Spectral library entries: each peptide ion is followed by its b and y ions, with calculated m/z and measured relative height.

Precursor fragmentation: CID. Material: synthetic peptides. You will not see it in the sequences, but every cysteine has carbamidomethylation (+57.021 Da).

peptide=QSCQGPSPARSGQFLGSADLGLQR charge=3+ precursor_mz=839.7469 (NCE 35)
303.178	30	y_2
351.201	20	y_6 2+
376.129	30	b_3
416.262	50	y_3
430.235	20	y_8 2+
458.746	30	y_9 2+
473.283	180	y_4
504.187	30	b_4
515.288	40	y_10 2+
535.246	30	b_10 2+
561.209	60	b_5
578.762	20	b_11 2+
586.367	430	y_5
588.822	60	y_11 2+
607.273	60	b_12 2+
652.852	80	y_12 2+
658.261	50	b_6
671.302	110	b_13 2+
681.362	70	y_13 2+
701.394	320	y_6
724.878	90	y_14 2+
744.836	110	b_14 2+
745.293	210	b_7
772.431	280	y_7
801.378	470	b_15 2+
802.929	330	y_15 2+
829.889	100	b_16 2+
859.463	270	y_8
873.405	70	b_17 2+
886.974	370	y_17 2+
908.923	100	b_18 2+
913.383	80	b_9
916.485	999	y_9
930.490	60	y_18 2+
966.437	200	b_19 2+
979.016	500	y_19 2+
1007.527	559	y_20 2+
1022.979	180	b_20 2+
1029.569	280	y_10
1051.490	60	b_21 2+
1069.484	100	b_10
1071.556	130	y_21 2+
1108.032	90	b_22 2+
1151.572	200	y_22 2+
1156.516	50	b_11
1172.061	70	b_23 2+
1176.637	120	y_11
1195.088	70	y_23 2+
1213.538	30	b_12
1304.696	30	y_12
1341.596	20	b_13
1361.717	10	y_13
1448.749	20	y_14
1488.665	20	b_14

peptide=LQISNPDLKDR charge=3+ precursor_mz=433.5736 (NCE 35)
242.150	210	b_2
266.166	60	y_4 2+
355.234	40	b_3
372.206	30	y_6 2+
472.743	180	y_8 2+
529.285	999	y_9 2+
531.325	10	y_4
593.315	50	y_10 2+
768.389	10	b_7

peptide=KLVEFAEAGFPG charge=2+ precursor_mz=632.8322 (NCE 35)
320.160	20	y_3
341.255	10	b_3
377.182	10	y_4
448.219	40	y_5
470.297	20	b_4
546.790	70	b_10 2+
577.262	30	y_6
595.316	50	b_11 2+
617.366	50	b_5
648.299	20	y_7
688.403	40	b_6
795.367	20	y_8
817.445	60	b_7
888.483	50	b_8
924.410	20	y_9
945.504	60	b_9
1092.572	999	b_10